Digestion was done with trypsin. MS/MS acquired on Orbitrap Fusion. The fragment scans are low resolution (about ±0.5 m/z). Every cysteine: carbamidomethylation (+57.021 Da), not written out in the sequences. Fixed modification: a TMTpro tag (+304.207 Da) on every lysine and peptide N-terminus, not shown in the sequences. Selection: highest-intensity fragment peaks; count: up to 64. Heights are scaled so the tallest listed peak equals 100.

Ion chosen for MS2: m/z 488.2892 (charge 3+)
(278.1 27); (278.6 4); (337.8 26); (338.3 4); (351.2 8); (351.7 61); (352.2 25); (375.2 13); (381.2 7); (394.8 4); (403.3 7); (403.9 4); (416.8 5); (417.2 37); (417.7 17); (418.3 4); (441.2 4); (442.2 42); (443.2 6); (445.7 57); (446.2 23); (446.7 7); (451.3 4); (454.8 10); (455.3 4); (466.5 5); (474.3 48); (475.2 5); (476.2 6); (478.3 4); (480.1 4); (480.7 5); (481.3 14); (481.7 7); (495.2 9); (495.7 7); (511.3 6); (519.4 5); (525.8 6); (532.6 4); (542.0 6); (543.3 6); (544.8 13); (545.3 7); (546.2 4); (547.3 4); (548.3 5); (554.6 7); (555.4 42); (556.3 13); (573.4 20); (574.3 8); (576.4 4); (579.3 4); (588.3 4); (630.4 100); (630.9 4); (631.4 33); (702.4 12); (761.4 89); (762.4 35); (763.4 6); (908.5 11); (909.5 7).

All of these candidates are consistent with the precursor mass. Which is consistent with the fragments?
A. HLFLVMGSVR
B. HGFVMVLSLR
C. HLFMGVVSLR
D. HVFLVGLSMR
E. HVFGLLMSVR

HLFMGVVSLR (C).

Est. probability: 99%
Fragment annotation: y6 = 630.4, y7 = 761.4, b3^2 = 351.7, b5^2 = 445.7, y4 = 474.3, b2 = 555.4, b1 = 442.2, b4^2 = 417.2, y7 isotope = 762.4, b2^2 or y5-H2O^2 = 278.1, y5 = 573.4, b2 isotope = 556.3, b7^2 = 544.8, y3 = 375.2, b3 = 702.4, y8 = 908.5, y8^2 = 454.8, b6^2 = 495.2, y5 isotope = 574.3, y8 isotope = 909.5, y7^2 = 381.2, y9^2 = 511.3, b1 isotope = 443.2, y4 isotope = 475.2, b8^2 = 588.3